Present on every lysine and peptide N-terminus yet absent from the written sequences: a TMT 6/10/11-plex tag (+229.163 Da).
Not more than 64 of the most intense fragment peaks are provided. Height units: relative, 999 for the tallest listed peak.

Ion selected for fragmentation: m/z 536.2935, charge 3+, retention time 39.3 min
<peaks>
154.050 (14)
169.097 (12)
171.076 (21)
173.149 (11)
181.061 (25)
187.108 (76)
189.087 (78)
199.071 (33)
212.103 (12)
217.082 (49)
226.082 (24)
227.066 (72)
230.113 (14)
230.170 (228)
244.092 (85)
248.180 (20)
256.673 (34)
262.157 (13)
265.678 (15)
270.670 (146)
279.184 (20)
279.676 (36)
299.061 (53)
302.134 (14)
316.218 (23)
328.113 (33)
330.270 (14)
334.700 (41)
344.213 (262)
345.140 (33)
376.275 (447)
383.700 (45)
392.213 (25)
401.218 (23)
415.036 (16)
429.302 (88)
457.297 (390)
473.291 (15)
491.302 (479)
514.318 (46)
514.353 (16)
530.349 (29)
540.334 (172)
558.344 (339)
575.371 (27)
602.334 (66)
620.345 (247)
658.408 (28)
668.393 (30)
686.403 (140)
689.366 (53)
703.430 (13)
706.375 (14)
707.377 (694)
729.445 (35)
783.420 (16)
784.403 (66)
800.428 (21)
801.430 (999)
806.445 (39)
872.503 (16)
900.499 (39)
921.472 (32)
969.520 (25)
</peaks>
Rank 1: NLTQDVSEDK (confidence 0.99)
PTMs: only the fixed ones
Elemental formula: C62[13C]8H117N15[15N]2O25
Calculated monoisotopic mass: 1605.8616 Da
Share of listed intensity explained: 86%
Cleavages seen: 9 of 9
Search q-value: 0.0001
Precursor neutral mass: 1605.859 Da
Peak labels: int(VS-H2O) = 169.097, int(VS) = 187.108, int(SE-CO) = 189.087, int(SE-H2O) = 199.071, int(TQ-H2O) = 212.103, int(SE) = 217.082, int(TQ) = 230.113, intact tag = 230.170, int(QD) = 244.092, int(DVS) = 302.134, a(1) = 316.218, b(1) = 344.213, int(TQD) = 345.140, y(1) = 376.275, a(2) = 429.302, b(2) = 457.297, y(2)-H2O = 473.291, y(2) = 491.302, a(3) = 530.349, b(3)-H2O = 540.334, b(3) = 558.344, y(3)-H2O = 602.334, y(3) = 620.345, a(4) = 658.408, b(4)-H2O = 668.393, b(4) = 686.403, y(4)-H2O = 689.366, y(4) = 707.377, b(5)-H2O = 783.420, b(5)-NH3 = 784.403, b(5) = 801.430, y(5) = 806.445, a(6) = 872.503, b(6) = 900.499, y(6) = 921.472, b(7)-H2O = 969.520

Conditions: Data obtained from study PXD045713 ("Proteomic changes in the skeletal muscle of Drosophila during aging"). The material is from Drosophila melanogaster. The sample: run type: fraction series; strain: w1118; material: thorax (skeletal muscle), male; mixed conditions: age 1 week and 8 weeks; fraction: 6. Protease used: trypsin. Fragmentation by HCD; spectra measured on Orbitrap Fusion.